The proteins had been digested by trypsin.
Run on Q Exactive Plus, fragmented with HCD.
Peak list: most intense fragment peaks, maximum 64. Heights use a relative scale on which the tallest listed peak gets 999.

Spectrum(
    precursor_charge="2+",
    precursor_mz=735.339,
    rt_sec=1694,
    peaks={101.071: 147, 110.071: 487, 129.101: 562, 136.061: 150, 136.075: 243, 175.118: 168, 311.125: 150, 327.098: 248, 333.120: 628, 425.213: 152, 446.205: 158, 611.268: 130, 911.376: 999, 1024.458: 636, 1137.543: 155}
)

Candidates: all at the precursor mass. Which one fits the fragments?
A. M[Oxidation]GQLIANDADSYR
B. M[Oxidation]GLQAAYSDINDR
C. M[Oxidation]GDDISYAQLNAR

A fits best. Matched b and y fragment ions: 8 for A, 3 for B and 1 for C.

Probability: 0.99
Peak identities: 175.12: y1, 425.21: y3, 611.27: y5, 911.38: y8, 1024.46: y9, 1137.54: y10, 333.12: b3, 446.21: b4, 101.07: Imm-Q, 136.08: Imm-Y